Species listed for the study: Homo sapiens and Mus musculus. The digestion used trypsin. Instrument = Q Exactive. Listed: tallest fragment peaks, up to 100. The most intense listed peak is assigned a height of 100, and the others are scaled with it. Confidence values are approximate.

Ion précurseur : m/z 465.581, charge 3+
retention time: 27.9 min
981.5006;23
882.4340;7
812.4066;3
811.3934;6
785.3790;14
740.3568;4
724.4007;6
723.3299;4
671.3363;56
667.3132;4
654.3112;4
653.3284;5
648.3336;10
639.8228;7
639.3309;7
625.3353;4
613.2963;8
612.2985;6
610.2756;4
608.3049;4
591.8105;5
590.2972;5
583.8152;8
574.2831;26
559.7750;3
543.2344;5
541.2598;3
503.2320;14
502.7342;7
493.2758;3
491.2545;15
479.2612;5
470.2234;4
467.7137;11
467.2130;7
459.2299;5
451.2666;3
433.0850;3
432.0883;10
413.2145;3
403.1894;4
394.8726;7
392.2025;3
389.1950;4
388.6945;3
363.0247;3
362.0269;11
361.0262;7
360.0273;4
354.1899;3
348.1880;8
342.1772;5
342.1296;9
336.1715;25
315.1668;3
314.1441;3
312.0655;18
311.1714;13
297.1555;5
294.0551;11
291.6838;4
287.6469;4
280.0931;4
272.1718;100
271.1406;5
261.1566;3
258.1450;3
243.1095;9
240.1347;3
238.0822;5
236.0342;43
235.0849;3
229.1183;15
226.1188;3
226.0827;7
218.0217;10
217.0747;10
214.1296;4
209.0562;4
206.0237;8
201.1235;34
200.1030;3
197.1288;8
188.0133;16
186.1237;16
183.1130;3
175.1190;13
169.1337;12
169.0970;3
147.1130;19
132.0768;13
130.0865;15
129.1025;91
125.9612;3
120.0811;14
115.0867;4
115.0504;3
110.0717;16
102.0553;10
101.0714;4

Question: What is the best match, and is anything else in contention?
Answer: VEGKPVNPPESNK
Est. probability: 0.99

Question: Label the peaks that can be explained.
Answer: 147.1130 is y1, 261.1566 is y2, 348.1880 is y3, 574.2831 is y5, 287.6469 is y5^2, 671.3363 is y6, 336.1715 is y6^2, 785.3790 is y7, 981.5006 is y9, 491.2545 is y9^2, 583.8152 is y11^2, 648.3336 is y12^2, 229.1183 is b2, 724.4007 is b7, 129.1025 is y1-H2O, 130.0865 is y1-NH3, 653.3284 is y6-H2O, 654.3112 is y6-NH3, 639.3309 is y12-H2O^2, 639.8228 is y12-NH3^2, 493.2758 is b5-H2O, 354.1899 is b7-NH3^2, 201.1235 is a2, 258.1450 is a3, 297.1555 is int. EGK-H2O, 311.1714 is int. PVN, 315.1668 is int. EGK, 102.0553 is imm E

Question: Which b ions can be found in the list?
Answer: b2 and b7.

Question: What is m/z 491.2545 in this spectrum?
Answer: You are looking at y9^2 at m/z 491.2545, which corresponds to the last 9 residues (PVNPPESNK), charge 2+.

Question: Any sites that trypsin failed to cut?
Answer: There are none.

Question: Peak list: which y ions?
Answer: y1, y2, y3, y5, y6, y7, y9, y11 and y12.